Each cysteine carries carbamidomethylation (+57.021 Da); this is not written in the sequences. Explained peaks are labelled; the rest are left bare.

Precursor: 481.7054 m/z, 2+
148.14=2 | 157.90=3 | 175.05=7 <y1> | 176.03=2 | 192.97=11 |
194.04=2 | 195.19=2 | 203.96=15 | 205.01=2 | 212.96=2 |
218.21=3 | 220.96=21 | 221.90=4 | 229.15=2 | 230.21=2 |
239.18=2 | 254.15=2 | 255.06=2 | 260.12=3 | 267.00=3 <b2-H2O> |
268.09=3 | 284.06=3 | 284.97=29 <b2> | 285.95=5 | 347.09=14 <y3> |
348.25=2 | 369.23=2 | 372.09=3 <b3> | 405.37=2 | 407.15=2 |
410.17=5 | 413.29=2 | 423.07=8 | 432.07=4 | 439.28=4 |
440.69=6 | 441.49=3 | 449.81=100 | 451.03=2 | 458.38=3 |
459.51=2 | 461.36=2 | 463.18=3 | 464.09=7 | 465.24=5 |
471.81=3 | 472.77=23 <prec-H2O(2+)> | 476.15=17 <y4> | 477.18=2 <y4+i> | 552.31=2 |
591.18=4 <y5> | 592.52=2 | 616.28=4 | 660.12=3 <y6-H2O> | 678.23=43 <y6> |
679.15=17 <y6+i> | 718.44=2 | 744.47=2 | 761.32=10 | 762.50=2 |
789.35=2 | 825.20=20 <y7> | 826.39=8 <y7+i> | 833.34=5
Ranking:
1) HM[Oxidation]SDETAR | 99%
Modifications: oxidation on M2 | Molecular formula: C36H59N13O16S | Theoretical neutral mass: 961.3923 Da | Error: +4.1 ppm | Intensity explained: 41% | From protein: ATP-dependent zinc metalloprotease FtsH (ftsH, Q8X9L0) | Protein positions: 536-543 | Taxon: Escherichia coli

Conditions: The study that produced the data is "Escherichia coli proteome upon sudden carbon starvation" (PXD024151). Species sampled: Escherichia coli. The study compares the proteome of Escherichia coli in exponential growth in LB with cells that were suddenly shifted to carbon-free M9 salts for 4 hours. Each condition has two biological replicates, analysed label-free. Experimental condition: material: cells. Digestion protease: trypsin. How were the spectra acquired? On LTQ Orbitrap Elite, using CID. Low-resolution MS/MS; allow 0.5 m/z on fragment masses.